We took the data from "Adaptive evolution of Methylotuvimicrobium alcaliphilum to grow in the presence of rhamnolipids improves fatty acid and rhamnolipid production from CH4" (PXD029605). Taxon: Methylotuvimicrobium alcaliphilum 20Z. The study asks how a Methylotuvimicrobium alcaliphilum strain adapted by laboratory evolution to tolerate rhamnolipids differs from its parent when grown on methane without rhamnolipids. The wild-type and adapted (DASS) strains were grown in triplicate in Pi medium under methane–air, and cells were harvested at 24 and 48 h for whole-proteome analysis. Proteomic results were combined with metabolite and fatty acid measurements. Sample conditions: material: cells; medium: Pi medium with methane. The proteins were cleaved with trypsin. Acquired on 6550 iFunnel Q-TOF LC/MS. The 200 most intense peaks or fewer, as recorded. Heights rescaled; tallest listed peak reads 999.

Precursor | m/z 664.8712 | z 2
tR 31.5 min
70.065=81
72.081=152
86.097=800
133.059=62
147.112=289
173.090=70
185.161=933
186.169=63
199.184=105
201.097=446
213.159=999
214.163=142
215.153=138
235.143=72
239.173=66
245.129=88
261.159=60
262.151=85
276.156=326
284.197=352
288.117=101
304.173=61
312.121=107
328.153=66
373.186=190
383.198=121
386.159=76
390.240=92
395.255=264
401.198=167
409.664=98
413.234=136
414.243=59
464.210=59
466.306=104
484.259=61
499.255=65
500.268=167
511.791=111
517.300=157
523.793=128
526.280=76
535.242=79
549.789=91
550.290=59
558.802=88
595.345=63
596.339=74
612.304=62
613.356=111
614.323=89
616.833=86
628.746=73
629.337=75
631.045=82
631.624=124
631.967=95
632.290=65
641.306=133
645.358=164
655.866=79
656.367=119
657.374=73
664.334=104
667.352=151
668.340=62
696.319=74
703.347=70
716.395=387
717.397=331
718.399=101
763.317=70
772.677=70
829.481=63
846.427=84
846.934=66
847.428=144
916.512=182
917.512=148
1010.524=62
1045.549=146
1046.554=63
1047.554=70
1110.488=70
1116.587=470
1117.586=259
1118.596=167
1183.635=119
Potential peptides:
1) AIVESVRGDALAK [85%]
Mods: none; Theoretical neutral mass: 1327.7460 Da; Intensity explained: 22%; Organism: Methylotuvimicrobium alcaliphilum; Residues whose order the peaks leave open: A1-V3, V6-G8, D9-A12
What each peak is: 86.097 imm(L/I), 284.197 b3, 147.112 y1, 916.512 y9, 500.268 b5, 517.300 y5, 72.081 imm(V), 917.512 y9 13C, 1045.549 y10, 413.234 b4, 656.367 parent-NH3^2, 655.866 parent-H2O^2, 1047.554 y10 13C2, 1046.554 y10 13C, 829.481 y8